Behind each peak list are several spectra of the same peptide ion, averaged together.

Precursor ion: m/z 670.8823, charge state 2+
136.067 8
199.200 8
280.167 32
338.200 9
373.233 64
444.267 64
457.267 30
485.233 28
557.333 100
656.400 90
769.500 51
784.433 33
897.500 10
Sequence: Q[-17.0265]YPISLVLAPTR (0.99)
Modifications: cyclisation to pyroglutamate on Q1; Formula: C63H101N15O17; Calculated monoisotopic mass: 1339.7500 Da; Share of listed intensity explained: 83%; Cleavages seen: 6 of 11; Order taken from the database: Q1-I4, P10-R12
Annotated peaks:
y3: 373.233
y4: 444.267
y5: 557.333
y6: 656.400
y7: 769.500
b4: 485.233
b7: 784.433
b8: 897.500

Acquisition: The sample comes from Rattus norvegicus. Fragment ions were generated by CID.